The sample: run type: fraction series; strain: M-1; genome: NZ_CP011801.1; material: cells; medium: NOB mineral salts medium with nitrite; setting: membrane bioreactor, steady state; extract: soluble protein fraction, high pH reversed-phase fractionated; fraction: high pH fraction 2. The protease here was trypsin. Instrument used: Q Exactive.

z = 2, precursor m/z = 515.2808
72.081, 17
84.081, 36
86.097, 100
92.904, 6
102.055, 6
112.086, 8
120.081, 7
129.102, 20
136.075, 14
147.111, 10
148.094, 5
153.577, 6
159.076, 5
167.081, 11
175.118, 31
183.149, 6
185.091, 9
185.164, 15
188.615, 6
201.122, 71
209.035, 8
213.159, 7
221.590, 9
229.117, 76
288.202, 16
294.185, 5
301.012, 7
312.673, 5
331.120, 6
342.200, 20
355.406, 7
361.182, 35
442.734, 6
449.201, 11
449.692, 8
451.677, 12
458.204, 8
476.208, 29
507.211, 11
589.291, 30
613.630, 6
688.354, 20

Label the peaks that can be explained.
175.118 y1 +R; 361.182 y3 +GE; 476.208 y4 +N[Deamidated]; 589.291 y5 +I; 688.354 y6 +V; 229.117 b2 +DL; 342.200 b3 +L; 201.122 a2; 185.164 internal-LV-CO; 213.159 internal-LV; 72.081 imm(V); 86.097 imm(L/I); 102.055 imm(E); 112.086 imm(R-NH3)

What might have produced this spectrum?
DLLVIN[Deamidated]GER
Confidence: 99%

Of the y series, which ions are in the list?
y1, y3, y4, y5 and y6.

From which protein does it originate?
VCBS repeat-containing protein (NITMOv2_0365, A0A0K2G745), residues 280 to 288.